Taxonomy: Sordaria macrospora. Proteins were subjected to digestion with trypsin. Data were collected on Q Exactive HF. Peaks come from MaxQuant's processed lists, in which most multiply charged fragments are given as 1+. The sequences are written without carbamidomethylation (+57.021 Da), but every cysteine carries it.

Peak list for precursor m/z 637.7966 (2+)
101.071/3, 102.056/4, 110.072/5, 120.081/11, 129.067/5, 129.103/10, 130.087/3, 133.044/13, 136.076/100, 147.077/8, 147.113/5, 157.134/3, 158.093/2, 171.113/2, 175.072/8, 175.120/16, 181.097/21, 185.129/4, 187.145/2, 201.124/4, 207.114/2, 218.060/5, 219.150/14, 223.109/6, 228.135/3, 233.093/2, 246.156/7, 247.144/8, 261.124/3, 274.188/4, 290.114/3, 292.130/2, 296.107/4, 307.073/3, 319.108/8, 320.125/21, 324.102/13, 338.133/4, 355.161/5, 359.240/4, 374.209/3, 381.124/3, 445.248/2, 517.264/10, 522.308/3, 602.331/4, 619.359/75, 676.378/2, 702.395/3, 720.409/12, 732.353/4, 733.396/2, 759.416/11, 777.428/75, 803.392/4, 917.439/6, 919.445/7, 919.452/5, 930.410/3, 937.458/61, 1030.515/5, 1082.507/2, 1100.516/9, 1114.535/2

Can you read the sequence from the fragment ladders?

The uncharged mass of the precursor at m/z 637.7966 (2+) is 1273.579 Da.

Start at 19.018 (water plus a proton) and follow the y series from the C-terminus:
y1 175.120: +156.102 = R
y2 246.156: +71.036 = A
y3 359.240: +113.084 = L/I
y4 522.308: +163.068 = Y
y5 619.359: +97.051 = P
y6 720.409: +101.050 = T
y7 777.428: +57.019 = G
y8 937.458: +160.030 = C(+57.02)
y9 1100.516: +163.058 = Y
Last y ion to whole peptide (MH+): 174.07 = tentatively S + S

b series from the N-terminal end, starting value H+ (1.007):
b2 175.072: +174.065 = tentatively S + S
b3 338.133: +163.061 = Y

Reading, N- to C-terminus: {174.065}YCGTPYLAR (unresolved stretches are given as masses). Each L may be isoleucine.

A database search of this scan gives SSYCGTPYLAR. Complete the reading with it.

SS accounts for the 174.065 gap (calc. 174.064).
Calculated mass 1273.576 Da; observed 1273.579 Da.

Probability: 99%
Explained peaks: imm. C(cam) (133.044); imm. Y (136.076); a2 (147.077); internal LA-28 (157.134); y1-17 (158.093); b2 (175.072); y1 (175.120); internal LA (185.129); internal CG (218.060); y2 (246.156); internal PY (261.124); internal YC-28 (296.107); internal CGT (319.108); b3-18 (320.125); internal YC (324.102); b3 (338.133); y3 (359.240); internal PYL (374.209); internal YCG (381.124); internal PYLA (445.248); y4 (522.308); y5-17 (602.331); y5 (619.359); y6-18 (702.395); y6 (720.409); y7-18 (759.416); y7 (777.428); y8-18 (919.445); y8 (937.458); y9-18 (1082.507); y9 (1100.516)